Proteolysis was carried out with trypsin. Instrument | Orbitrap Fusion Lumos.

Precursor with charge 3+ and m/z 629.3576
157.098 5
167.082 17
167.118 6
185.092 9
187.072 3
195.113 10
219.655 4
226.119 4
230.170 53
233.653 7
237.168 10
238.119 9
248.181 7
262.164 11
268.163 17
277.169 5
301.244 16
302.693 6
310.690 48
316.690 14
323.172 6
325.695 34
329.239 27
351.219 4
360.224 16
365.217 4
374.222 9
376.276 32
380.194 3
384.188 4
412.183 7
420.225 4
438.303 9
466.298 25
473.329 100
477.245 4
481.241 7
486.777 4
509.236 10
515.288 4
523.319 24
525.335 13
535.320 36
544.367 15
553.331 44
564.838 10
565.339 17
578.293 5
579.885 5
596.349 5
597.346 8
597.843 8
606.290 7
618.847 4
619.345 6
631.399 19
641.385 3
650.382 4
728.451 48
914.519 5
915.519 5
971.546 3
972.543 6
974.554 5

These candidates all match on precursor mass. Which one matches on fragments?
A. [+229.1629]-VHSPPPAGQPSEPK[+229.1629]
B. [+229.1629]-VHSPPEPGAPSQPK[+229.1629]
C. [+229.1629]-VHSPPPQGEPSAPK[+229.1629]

[+229.1629]-VHSPPPQGEPSAPK[+229.1629], option C.

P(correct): 99%
Peak assignments:
- int. SP-CO, 157.098
- int. SP-H2O, 167.082
- int. PP-CO, 167.118
- int. SP, 185.092
- int. GE, 187.072
- int. PP, 195.113
- int. PQ, 226.119
- tag ion, 230.170
- b2++, 233.653
- y2++, 237.168
- b3-H2O++, 268.163
- b3++, 277.169
- a1, 301.244
- b4-H2O++, 316.690
- int. PPQ, 323.172
- b4++, 325.695
- b1, 329.239
- b5-H2O++, 365.217
- b5++, 374.222
- y1, 376.276
- int. PPQG, 380.194
- int. PQGE, 412.183
- int. PPPQ, 420.225
- a2, 438.303
- b2, 466.298
- y2, 473.329
- int. PPPQG, 477.245
- b7++, 486.777
- int. PPQGE, 509.236
- b8++, 515.288
- a3, 525.335
- b3-H2O, 535.320
- y3, 544.367
- b3, 553.331
- int. PPPQGE, 606.290
- y10++, 618.847
- y10++ 13C, 619.345
- y4, 631.399
- b4, 650.382
- y5, 728.451
- y7, 914.519
- y7 13C, 915.519
- b7, 972.543